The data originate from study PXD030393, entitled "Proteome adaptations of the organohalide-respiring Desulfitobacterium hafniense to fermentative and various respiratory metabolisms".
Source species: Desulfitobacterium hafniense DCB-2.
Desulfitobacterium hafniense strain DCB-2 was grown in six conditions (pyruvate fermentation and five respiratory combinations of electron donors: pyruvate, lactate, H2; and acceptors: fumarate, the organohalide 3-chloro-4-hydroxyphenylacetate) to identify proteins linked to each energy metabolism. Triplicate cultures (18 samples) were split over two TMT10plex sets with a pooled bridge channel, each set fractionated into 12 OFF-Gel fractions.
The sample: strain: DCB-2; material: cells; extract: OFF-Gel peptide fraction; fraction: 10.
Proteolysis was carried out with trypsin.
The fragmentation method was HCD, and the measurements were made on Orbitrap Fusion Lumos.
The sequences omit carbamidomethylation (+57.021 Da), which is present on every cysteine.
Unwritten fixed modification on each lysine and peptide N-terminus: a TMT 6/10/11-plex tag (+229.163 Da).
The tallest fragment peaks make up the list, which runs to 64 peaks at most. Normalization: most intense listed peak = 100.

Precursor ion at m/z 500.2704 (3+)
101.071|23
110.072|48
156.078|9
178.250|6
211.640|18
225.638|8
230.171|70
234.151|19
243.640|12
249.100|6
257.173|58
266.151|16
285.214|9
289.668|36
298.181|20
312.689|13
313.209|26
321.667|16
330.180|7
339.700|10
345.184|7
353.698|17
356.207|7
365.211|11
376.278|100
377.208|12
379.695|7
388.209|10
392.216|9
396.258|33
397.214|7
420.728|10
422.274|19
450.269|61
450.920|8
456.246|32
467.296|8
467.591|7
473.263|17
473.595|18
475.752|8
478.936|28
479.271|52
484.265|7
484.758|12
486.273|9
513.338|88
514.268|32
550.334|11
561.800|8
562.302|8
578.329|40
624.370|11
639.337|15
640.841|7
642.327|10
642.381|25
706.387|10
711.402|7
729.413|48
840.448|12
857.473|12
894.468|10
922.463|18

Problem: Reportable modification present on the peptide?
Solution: Yes, as follows: oxidation on M1.

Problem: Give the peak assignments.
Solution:
immonium Q 101.07
immonium H 110.07
whole tag 230.17
y2^2 257.17
y3-H2O^2 312.69
b3^2 321.67
y4-H2O^2 356.21
y4^2 365.21
y1 376.28
b1 377.21
y5-NH3^2 420.73
b2-CH4SO 450.27
prec-CH4SO^3 478.94
y6-H2O^2 484.27
y6-NH3^2 484.76
a2 486.27
y2 513.34
b2 514.27
y7^2 561.80
y7^2 isotope 562.30
b3-CH4SO 578.33
y3-H2O 624.37
b3 642.33
y3 642.38
b4-CH4SO 706.39
y4-H2O 711.40
y4 729.41
y5-NH3 840.45
y5 857.47
b6-CH4SO 922.46

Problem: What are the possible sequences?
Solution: M(+15.99)HQQSEHK
Certainty: 99%

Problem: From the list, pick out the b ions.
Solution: b1, b2 and b3.

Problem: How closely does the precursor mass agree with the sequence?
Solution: m/z calculated: 500.2661. Resulting error: +8.6 ppm.

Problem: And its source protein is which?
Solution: NH(3)-dependent NAD(+) synthetase (nadE, B8FWX5), residues 233 to 240.

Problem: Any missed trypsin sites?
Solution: Count: 0.